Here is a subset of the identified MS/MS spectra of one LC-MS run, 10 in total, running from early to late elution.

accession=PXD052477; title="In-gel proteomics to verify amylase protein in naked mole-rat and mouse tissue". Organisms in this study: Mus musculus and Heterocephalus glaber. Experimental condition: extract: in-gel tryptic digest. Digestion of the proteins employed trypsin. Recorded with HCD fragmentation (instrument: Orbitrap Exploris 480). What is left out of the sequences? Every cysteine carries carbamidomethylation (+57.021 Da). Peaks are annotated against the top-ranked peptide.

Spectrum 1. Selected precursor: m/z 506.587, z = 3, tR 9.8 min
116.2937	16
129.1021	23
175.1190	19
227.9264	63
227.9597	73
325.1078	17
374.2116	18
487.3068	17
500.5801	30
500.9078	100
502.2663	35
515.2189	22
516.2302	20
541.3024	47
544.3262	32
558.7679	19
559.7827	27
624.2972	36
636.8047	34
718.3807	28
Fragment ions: 175.1190 y1, 374.2116 y3, 487.3068 y4, 544.3262 y5, 718.3807 y7, 502.2663 y9++, 559.7827 y10++, 624.2972 y11++, 515.2189 b4, 516.2302 b9++, 636.8047 b11++, 500.5801 parent-H2O+++, 500.9078 parent-NH3+++
Peptide call: NREDRESSGLQAR
Certainty: 99%
Modifications: none | Explained intensity: 62% | Backbone bonds with an ion: 9 of 12

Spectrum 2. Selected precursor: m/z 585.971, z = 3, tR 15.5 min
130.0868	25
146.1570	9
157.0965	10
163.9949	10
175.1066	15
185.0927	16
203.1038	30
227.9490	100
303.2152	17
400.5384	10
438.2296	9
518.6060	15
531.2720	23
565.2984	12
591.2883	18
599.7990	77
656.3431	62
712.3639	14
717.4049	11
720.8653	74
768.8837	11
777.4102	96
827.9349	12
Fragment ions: 303.2152 y2, 717.4049 y5, 531.2720 y8++, 599.7990 y9++, 656.3431 y10++, 720.8653 y11++, 777.4102 y12++, 518.6060 y12+++, 827.9349 y13++, 203.1038 b2, 591.2883 y9-NH3++, 768.8837 y12-NH3++, 185.0927 b2-H2O, 175.1066 a2
Peptide call: TTLEIHNTEEREKR
Certainty: 99%
Modifications: none | Explained intensity: 71% | Backbone bonds with an ion: 8 of 13

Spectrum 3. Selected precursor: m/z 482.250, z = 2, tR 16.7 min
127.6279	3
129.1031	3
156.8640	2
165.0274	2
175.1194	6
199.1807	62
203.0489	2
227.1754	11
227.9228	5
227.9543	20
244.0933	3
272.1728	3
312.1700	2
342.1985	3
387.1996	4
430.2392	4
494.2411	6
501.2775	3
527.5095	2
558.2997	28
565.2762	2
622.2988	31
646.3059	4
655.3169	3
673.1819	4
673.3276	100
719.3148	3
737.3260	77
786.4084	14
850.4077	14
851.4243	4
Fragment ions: 175.1194 y1, 494.2411 y4, 565.2762 y5, 622.2988 y6, 737.3260 y7, 850.4077 y8, 227.1754 b2, 342.1985 b3, 430.2392 y4-CH4SO, 501.2775 y5-CH4SO, 558.2997 y6-CH4SO, 673.3276 y7-CH4SO, 719.3148 y7-H2O, 786.4084 y8-CH4SO, 199.1807 a2, 244.0933 DGA internal
Peptide call: IIDGATM(ox)AR
Certainty: 99%
Modifications: oxidation on M7 | Explained intensity: 85% | Backbone bonds with an ion: 6 of 8 | Protein: Dihydrolipoamide acetyltransferase component of pyruvate dehydrogenase complex (Dbt, G5AYQ0) | Position in protein: 454-462

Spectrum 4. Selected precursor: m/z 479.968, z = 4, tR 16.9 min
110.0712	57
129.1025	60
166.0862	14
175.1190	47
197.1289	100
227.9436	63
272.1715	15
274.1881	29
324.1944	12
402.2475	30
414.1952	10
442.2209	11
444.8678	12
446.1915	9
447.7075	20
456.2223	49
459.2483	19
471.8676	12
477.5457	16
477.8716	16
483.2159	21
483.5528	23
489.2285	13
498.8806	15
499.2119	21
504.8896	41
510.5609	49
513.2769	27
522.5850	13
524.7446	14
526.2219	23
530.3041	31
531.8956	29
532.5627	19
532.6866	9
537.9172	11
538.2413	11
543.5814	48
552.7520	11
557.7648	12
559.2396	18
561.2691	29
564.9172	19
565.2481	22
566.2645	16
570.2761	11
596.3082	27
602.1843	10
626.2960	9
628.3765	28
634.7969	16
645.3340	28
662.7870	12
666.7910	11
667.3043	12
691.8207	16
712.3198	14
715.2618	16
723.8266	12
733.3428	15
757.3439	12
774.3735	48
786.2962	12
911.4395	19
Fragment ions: 175.1190 y1, 274.1881 y2, 402.2475 y3, 530.3041 y4, 645.3340 y5, 774.3735 y6, 911.4395 y7, 456.2223 y7++, 524.7446 y8++, 666.7910 y10++, 444.8678 y10+++, 723.8266 y11++, 531.8956 y12+++, 564.9172 y13+++, 324.1944 b3, 513.2769 y4-NH3, 757.3439 y6-NH3, 447.7075 y7-NH3++, 634.7969 y10-CH4SO++, 691.8207 y11-CH4SO++, 197.1289 a2, 110.0712 H immonium, 565.2481 y13+++ 13C
Peptide call: (pyro)-QLVM(ox)NHM(ox)HHEDQQVR
Certainty: 99%
Modifications: cyclisation to pyroglutamate on the N-terminus, oxidation on M4 and oxidation on M7 | Explained intensity: 45% | Backbone bonds with an ion: 12 of 14

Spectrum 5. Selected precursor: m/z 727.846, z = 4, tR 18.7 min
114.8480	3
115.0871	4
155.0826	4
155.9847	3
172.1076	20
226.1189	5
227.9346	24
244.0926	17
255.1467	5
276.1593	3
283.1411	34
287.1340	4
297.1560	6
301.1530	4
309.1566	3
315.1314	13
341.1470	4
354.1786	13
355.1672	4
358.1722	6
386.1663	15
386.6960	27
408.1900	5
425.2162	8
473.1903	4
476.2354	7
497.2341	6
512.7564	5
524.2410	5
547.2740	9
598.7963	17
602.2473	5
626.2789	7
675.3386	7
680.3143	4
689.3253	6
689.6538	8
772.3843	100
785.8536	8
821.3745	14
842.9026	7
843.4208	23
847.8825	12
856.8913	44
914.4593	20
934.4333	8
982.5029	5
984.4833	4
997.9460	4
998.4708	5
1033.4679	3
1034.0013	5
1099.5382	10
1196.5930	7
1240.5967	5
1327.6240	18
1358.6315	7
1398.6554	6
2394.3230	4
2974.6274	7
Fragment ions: 276.1593 y2, 476.2354 y4, 547.2740 y5, 675.3386 y6, 772.3843 y7, 386.6960 y7++, 843.4208 y8, 914.4593 y9, 1099.5382 y11, 1196.5930 y12, 598.7963 y12++, 244.0926 b3, 315.1314 b4, 386.1663 b5, 602.2473 b7, 1358.6315 b15, 785.8536 b17++, 524.2410 b17+++, 821.3745 b18++, 856.8913 b19++, 997.9460 b22++, 1033.4679 b23++, 689.3253 b23+++, 512.7564 y10-H2O++, 847.8825 b19-H2O++, 287.1340 a4, 358.1722 a5, 155.0826 PG internal, 226.1189 PQ internal, 283.1411 PGQ internal, 297.1560 APQ internal, 341.1470 GAPD internal, 354.1786 APGQ internal, 425.2162 PGQAA internal, 497.2341 PQAAE internal, 626.2789 PQAAEE internal, 689.6538 b23+++ 13C
Peptide call: AGDAASEEKGKGEGAPDAAPGQAAPQAAEEK
Certainty: 99%
Modifications: none | Explained intensity: 76% | Backbone bonds with an ion: 16 of 30

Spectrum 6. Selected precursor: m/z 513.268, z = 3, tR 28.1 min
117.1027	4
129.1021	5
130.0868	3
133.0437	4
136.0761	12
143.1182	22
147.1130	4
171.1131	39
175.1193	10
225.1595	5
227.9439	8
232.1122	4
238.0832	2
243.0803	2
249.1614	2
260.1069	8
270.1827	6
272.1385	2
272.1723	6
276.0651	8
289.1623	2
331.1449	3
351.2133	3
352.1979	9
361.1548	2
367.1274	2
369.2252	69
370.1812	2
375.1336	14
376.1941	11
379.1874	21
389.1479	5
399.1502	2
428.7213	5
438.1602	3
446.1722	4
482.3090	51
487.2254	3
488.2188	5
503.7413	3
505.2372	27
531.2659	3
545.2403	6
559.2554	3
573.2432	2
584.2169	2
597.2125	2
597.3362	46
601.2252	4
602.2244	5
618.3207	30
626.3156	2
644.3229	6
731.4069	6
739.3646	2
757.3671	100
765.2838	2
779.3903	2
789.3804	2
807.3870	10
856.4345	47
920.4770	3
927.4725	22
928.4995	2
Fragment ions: 175.1193 y1, 289.1623 y2, 376.1941 y3, 505.2372 y4, 618.3207 y5, 731.4069 y6, 644.3229 b6, 807.3870 b7, 920.4770 b8, 272.1385 y2-NH3, 487.2254 y4-H2O, 626.3156 b6-H2O, 789.3804 b7-H2O, 779.3903 a7, 136.0761 Y immonium
Peptide call: VKEESAYILESNR
Certainty: 99%
Modifications: none | Explained intensity: 18% | Backbone bonds with an ion: 7 of 12 | Protein: Protein RUFY3 isoform X15 (Rufy3, A0AAX6SBM0) | Position in protein: 355-367

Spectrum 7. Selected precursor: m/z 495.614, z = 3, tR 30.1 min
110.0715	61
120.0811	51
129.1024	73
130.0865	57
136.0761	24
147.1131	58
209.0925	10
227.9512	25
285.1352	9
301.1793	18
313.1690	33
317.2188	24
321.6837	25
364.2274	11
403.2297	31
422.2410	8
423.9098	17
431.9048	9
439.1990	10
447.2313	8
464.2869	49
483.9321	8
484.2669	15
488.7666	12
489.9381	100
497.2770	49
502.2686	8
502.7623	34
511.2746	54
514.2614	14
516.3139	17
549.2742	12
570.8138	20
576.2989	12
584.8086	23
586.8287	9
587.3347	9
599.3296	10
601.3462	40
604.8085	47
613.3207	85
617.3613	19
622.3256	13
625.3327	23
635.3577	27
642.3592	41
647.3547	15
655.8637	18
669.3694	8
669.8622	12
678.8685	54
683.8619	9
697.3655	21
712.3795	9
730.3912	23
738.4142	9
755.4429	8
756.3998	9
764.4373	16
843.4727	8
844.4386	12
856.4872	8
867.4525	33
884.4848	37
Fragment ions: 147.1131 y1, 317.2188 y3, 464.2869 y4, 601.3462 y5, 301.1793 y5++, 730.3912 y6, 843.4727 y7, 422.2410 y7++, 622.3256 y10++, 678.8685 y11++, 642.3592 b5, 321.6837 b5++, 755.4429 b6, 884.4848 b7, 511.2746 b8++, 584.8086 b9++, 613.3207 b10++, 669.8622 b11++, 129.1024 y1-H2O, 130.0865 y1-NH3, 712.3795 y6-H2O, 625.3327 b5-NH3, 313.1690 b5-NH3++, 738.4142 b6-NH3, 867.4525 b7-NH3, 502.2686 b8-H2O++, 502.7623 b8-NH3++, 576.2989 b9-NH3++, 604.8085 b10-NH3++, 856.4872 a7, 489.9381 parent-NH3+++, 285.1352 HF internal, 514.2614 IRED internal, 110.0715 H immonium, 120.0811 F immonium
Peptide call: KIREDIEHFGIK
Certainty: 99%
Modifications: none | Explained intensity: 72% | Backbone bonds with an ion: 9 of 11

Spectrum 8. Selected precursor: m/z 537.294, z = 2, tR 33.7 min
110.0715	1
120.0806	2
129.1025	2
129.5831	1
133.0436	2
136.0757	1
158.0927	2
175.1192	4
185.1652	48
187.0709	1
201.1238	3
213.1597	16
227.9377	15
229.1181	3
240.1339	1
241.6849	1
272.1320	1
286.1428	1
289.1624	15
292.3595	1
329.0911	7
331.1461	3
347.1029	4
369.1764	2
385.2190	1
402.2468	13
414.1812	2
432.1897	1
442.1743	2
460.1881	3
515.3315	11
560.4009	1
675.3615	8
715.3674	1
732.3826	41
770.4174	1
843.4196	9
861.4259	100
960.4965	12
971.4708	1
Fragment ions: 175.1192 y1, 289.1624 y3, 402.2468 y4, 515.3315 y5, 675.3615 y6, 732.3826 y7, 861.4259 y8, 960.4965 y9, 213.1597 b2, 158.0927 y1-NH3, 385.2190 y4-NH3, 843.4196 y8-H2O, 185.1652 a2, 187.0709 EG internal, 201.1238 VE-CO internal, 229.1181 VE internal, 286.1428 VEG internal, 329.0911 EGC-H2O internal, 331.1461 GCL internal, 347.1029 EGC internal, 460.1881 EGCL internal, 133.0436 C(cam) immonium
Peptide call: LVEGCLIGGR
Certainty: 99%
Modifications: only the fixed ones | Explained intensity: 89% | Backbone bonds with an ion: 8 of 9 | Protein: NADH dehydrogenase [ubiquinone] flavoprotein 1, mitochondrial (Ndufv1, G5BTW5) | Position in protein: 139-148

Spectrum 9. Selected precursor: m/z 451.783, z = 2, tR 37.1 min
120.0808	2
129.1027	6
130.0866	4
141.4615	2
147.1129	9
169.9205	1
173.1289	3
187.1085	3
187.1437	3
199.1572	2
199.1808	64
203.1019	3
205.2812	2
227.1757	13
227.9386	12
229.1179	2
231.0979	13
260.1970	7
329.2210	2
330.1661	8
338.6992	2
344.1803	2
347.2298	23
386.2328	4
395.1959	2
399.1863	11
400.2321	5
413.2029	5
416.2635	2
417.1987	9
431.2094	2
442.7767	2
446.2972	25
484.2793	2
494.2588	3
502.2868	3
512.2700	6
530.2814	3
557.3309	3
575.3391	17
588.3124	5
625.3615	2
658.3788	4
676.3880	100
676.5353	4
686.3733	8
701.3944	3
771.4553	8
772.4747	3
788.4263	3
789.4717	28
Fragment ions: 147.1129 y1, 260.1970 y2, 347.2298 y3, 446.2972 y4, 575.3391 y5, 676.3880 y6, 338.6992 y6++, 789.4717 y7, 227.1757 b2, 129.1027 y1-H2O, 130.0866 y1-NH3, 329.2210 y3-H2O, 557.3309 y5-H2O, 658.3788 y6-H2O, 771.4553 y7-H2O, 386.2328 y7-H2O++, 625.3615 b6-H2O, 199.1808 a2, 442.7767 parent-H2O++, 187.1085 VS internal, 203.1019 TE-CO internal, 229.1179 EV internal, 231.0979 TE internal, 330.1661 TEV internal, 344.1803 LTE internal, 417.1987 TEVS internal
Peptide call: LLTEVSLK
Certainty: 99%
Modifications: none | Explained intensity: 79% | Backbone bonds with an ion: 7 of 7 | Protein: Phenylalanine--tRNA ligase alpha subunit (Farsa, A0AAX6QFI4) | Position in protein: 164-171

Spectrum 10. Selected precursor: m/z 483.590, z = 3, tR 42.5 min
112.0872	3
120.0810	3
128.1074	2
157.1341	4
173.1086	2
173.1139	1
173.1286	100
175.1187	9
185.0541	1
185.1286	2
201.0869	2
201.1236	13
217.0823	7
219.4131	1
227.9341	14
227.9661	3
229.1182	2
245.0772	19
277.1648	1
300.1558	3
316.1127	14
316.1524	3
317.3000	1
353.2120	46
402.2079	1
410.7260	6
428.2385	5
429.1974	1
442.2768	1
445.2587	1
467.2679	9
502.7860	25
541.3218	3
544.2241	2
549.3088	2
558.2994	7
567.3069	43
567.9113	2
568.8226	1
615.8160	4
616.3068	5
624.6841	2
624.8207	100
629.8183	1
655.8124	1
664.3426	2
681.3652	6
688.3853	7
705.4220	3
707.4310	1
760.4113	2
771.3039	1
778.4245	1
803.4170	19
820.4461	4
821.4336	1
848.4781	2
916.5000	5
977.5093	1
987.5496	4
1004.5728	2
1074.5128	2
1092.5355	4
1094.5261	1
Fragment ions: 175.1187 y1, 445.2587 y3, 705.4220 y5, 353.2120 y5++, 820.4461 y6, 410.7260 y6++, 467.2679 y7++, 1004.5728 y8, 502.7860 y8++, 567.3069 y9++, 624.8207 y10++, 681.3652 y11++, 201.1236 b2, 316.1524 b3, 428.2385 y3-NH3, 541.3218 y4-NH3, 688.3853 y5-NH3, 803.4170 y6-NH3, 402.2079 y6-NH3++, 916.5000 y7-NH3, 987.5496 y8-NH3, 558.2994 y9-H2O++, 615.8160 y10-H2O++, 616.3068 y10-NH3++, 173.1286 a2, 157.1341 AI-CO internal, 185.1286 AI internal, 201.0869 EA internal, 217.0823 DE-CO internal, 229.1182 LD internal, 245.0772 DE internal, 300.1558 AID internal, 316.1127 DEA internal, 429.1974 LDEA internal, 112.0872 R-NH3 immonium, 120.0810 F immonium
Peptide call: SLDEAIDFINRR
Certainty: 99%
Modifications: none | Explained intensity: 89% | Backbone bonds with an ion: 9 of 11